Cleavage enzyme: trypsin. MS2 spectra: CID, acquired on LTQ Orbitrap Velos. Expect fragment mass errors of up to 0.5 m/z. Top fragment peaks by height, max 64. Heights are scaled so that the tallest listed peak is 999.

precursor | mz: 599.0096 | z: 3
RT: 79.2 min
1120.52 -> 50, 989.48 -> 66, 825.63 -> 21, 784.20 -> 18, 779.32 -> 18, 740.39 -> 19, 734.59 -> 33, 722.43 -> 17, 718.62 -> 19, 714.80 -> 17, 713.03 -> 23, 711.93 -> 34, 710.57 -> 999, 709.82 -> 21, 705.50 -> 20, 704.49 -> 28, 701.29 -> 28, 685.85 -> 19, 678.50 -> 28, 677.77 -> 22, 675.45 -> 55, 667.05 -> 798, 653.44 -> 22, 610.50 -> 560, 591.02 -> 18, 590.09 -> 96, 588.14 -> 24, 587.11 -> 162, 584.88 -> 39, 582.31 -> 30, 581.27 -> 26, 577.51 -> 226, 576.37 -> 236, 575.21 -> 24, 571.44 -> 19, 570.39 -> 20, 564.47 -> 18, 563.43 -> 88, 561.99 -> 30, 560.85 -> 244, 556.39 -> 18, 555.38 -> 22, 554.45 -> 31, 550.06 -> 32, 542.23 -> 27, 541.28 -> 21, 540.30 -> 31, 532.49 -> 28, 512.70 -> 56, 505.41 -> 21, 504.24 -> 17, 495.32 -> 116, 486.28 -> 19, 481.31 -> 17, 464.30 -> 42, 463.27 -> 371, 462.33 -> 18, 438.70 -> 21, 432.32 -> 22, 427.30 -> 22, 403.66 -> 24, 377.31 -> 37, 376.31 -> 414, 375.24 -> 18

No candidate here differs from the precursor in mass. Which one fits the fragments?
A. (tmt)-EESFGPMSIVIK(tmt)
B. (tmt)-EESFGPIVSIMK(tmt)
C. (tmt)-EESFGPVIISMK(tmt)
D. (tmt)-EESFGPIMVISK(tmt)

Final answer: D, (tmt)-EESFGPIMVISK(tmt). b and y ions matched to peaks: 8 for A, 8 for B, 6 for C and 12 for D.

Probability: 0.99
Peak assignments: y1 376.31, y1 M+1 377.31, b6++ 438.70, y2 463.27, y2 M+1 464.30, b7++ 495.32, b8++ 560.85, b3 575.21, y3 576.37, b9++ 610.50, b10++ 667.05, y4 675.45, b11++ 710.57, b7 989.48, b8 1120.52